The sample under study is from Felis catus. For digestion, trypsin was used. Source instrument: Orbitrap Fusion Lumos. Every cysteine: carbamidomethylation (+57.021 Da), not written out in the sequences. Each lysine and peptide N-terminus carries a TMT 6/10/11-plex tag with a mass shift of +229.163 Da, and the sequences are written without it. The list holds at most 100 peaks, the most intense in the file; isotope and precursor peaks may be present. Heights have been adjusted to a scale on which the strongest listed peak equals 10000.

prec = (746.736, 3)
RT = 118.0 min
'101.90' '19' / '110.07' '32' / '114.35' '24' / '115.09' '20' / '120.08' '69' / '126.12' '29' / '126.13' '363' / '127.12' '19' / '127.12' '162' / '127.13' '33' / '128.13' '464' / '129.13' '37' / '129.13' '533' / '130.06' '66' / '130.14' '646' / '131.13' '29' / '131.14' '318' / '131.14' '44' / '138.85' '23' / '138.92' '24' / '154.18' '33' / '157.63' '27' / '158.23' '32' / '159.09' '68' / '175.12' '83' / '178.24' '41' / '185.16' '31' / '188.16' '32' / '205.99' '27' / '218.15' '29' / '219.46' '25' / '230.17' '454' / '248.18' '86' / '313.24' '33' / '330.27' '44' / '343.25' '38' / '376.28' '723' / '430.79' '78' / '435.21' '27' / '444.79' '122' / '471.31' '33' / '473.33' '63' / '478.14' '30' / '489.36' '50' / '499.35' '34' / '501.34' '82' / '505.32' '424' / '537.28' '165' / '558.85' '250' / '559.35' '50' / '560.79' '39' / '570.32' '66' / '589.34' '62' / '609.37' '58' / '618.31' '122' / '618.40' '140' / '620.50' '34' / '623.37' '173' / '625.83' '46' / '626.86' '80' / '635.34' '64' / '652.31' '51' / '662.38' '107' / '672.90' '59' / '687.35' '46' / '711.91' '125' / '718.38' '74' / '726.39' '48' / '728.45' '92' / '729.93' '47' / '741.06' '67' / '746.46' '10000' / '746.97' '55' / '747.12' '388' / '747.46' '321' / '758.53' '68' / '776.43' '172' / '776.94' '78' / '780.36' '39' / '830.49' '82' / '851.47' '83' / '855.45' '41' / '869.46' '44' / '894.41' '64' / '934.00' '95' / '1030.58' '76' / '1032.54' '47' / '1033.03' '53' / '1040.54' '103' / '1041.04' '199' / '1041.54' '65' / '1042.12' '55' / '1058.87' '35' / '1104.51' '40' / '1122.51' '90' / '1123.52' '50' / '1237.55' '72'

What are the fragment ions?
175.12 is y1 +R, 537.28 is y4 +FTN, 652.31 is y5 +D, 780.36 is y6 +Q, 894.41 is y7 +N, 1122.51 is y9 +EV, 1237.55 is y10 +D, 444.79 is b4^2, 501.34 is b5^2 +I, 558.85 is b6^2 +D, 623.37 is b7^2 +E, 672.90 is b8^2 +V, 729.93 is b9^2 +N, 851.47 is b11^2 +QD, 1032.54 is b14^2 +FTN, 1104.51 is y9-H2O, 741.06 is p-NH3^3, 120.08 is immonium F, 230.17 is tag ion, 126.12 is reporter, 126.13 is reporter, 127.12 is reporter, 127.12 is reporter, 127.13 is reporter, 128.13 is reporter, 129.13 is reporter, 129.13 is reporter, 130.14 is reporter, 131.13 is reporter, 131.14 is reporter, 131.14 is reporter, 559.35 is b6^2 iso1, 1033.03 is b14^2 iso1, 1123.52 is y9 iso1

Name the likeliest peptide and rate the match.
MKGLIDEVNQDFTNR
Estimated confidence: 99%

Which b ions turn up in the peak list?
b4, b5, b6, b7, b8, b9, b11 and b14.

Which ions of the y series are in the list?
y1, y4, y5, y6, y7, y9 and y10.

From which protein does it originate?
Fibrinogen alpha chain (FGA, A0ABI7Z0H7), residues 70 to 84.

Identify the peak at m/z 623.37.
That peak, m/z 623.37, is b7^2: the first 7 residues (MKGLIDE), charge 2+.